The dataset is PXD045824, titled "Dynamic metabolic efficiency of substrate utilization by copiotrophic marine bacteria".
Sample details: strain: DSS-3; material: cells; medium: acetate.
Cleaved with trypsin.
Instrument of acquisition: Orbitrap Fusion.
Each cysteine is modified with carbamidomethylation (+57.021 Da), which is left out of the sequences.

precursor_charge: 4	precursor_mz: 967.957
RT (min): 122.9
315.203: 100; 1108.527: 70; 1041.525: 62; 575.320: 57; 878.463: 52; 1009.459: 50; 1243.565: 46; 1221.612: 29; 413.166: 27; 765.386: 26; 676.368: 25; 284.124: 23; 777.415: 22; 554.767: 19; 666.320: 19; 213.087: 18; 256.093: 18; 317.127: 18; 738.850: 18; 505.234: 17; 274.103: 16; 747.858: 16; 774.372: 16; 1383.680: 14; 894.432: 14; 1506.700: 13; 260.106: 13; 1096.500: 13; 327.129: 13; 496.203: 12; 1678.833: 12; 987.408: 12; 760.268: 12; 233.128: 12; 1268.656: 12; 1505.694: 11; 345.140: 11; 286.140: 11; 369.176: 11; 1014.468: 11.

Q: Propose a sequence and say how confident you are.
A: ASQEHLVEDVIGDTAIYPDAETMDNLYTTTPYPAK (near certain, 99%)

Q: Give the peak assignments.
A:
213.087: PD internal
256.093: GDT-H2O internal
274.103: GDT internal
284.124: PDA internal
286.140: IGD internal
315.203: y3
327.129: SQE-H2O internal
345.140: SQE internal
413.166: PDAE internal
505.234: b9^2
554.767: b10^2
575.320: y5
666.320: b6
676.368: y6
738.850: b14-H2O^2
747.858: b14^2
765.386: b7
774.372: b15-H2O^2
777.415: y7
878.463: y8
894.432: b8
1009.459: b9
1014.468: y18^2
1041.525: y9
1108.527: b10
1221.612: b11
1243.565: b23^2
1268.656: y11
1383.680: y12
1678.833: b16

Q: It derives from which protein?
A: Putrescine-binding periplasmic protein (potF, Q5LMU3, Ruegeria pomeroyi), residues 311 to 345.